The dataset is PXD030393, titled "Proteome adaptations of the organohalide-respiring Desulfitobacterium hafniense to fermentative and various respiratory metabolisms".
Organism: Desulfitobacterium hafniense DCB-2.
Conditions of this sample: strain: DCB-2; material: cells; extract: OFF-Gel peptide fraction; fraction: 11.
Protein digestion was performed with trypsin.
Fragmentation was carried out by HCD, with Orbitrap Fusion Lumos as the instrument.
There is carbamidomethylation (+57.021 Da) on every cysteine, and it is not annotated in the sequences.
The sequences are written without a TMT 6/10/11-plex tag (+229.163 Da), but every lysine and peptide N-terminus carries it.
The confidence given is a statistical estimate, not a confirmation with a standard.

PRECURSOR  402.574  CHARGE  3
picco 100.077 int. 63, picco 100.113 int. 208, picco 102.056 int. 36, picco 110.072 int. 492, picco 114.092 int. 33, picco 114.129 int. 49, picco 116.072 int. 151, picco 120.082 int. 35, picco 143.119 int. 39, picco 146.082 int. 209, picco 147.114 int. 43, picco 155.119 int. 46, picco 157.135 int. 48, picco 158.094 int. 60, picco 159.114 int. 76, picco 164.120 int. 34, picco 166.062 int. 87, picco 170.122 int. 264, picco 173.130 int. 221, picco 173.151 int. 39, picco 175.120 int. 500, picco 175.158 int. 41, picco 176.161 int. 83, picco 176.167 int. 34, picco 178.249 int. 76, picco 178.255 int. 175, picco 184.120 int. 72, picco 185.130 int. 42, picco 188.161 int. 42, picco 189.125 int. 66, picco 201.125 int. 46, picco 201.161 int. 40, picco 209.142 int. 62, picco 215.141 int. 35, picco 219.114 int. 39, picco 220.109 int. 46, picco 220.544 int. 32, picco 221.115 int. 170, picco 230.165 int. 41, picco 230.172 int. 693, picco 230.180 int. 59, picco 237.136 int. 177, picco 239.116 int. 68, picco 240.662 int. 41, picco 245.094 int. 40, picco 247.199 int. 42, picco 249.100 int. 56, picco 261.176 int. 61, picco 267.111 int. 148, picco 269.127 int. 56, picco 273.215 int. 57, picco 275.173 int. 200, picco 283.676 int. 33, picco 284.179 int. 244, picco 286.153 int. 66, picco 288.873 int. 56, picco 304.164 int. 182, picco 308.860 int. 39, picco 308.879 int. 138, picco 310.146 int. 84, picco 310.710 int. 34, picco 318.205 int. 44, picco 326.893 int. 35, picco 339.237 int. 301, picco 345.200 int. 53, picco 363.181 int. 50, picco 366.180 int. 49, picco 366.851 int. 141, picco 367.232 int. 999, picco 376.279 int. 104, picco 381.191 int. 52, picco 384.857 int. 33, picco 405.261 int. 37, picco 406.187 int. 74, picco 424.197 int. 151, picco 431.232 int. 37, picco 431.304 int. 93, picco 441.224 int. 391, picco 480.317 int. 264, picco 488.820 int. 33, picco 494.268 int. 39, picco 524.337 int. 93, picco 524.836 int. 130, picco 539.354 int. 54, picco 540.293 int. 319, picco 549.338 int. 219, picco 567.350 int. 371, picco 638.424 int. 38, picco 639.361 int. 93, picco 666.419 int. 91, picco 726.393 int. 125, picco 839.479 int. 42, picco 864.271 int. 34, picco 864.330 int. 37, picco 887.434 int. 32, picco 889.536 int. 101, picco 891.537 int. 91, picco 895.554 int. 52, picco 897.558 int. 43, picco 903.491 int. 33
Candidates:
1) HLSVVHER, firm, 99%
Modifications: only the fixed ones
Formula: C50[13C]4H89N16[15N]O14
Calculated monoisotopic mass: 1204.6879 Da
Matched intensity: 62%
Backbone bonds with an ion: 7 of 7
Taxon: Desulfitobacterium hafniense
Measured neutral mass: 1204.700 Da
Stretches of unproven order: none
Matched peaks:
- 175.120: y1
- 304.164: y2
- 441.224: y3
- 221.115: y3^2+
- 540.293: y4
- 639.361: y5
- 726.393: y6
- 839.479: y7
- 367.232: b1
- 184.120: b1^2+
- 480.317: b2
- 240.662: b2^2+
- 567.350: b3
- 284.179: b3^2+
- 666.419: b4
- 158.094: y1-17
- 286.153: y2-18
- 424.197: y3-17
- 549.338: b3-18
- 275.173: b3-18^2+
- 339.237: a1
- 539.354: a3
- 638.424: a4
- 173.130: int. LS-28
- 201.125: int. LS
- 209.142: int. VH-28
- 237.136: int. VH
- 239.116: int. HE-28
- 249.100: int. HE-18
- 267.111: int. HE
- 366.180: int. VHE
- 102.056: imm E
- 110.072: imm H
- 230.172: cleaved tag